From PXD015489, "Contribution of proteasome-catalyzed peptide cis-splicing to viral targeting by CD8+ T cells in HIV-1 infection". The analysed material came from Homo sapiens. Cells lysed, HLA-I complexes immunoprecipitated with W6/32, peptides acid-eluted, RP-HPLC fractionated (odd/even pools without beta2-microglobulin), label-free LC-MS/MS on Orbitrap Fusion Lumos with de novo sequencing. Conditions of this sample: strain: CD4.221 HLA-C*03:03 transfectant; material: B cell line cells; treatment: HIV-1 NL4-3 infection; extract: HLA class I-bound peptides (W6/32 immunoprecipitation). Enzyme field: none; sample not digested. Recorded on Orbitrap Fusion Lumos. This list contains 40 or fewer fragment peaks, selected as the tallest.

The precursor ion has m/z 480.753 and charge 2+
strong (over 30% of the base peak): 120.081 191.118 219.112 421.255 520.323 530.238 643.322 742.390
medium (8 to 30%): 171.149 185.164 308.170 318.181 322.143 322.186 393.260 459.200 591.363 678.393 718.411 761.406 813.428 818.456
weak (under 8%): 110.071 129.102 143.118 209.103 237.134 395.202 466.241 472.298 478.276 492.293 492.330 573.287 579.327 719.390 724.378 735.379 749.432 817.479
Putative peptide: FAVIAHVGM[+15.9949], very strong, 99%
PTMs: oxidation on M9 | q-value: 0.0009 | Taxon: Homo sapiens | Measured neutral mass: 959.491 Da
Assigned peaks:
120.081 → Imm-F
742.390 → y7
219.112 → b2
191.118 → a2
643.322 → y6
530.238 → y5
421.255 → internal-VIAH
813.428 → y8
459.200 → y4
322.186 → internal-IAH
318.181 → b3
678.393 → y7-CH4SO
322.143 → y3
308.170 → internal-AHV
209.103 → internal-AH
110.071 → Imm-H
237.134 → internal-HV
395.202 → y4-CH4SO
749.432 → y8-CH4SO
579.327 → y6-CH4SO
466.241 → y5-CH4SO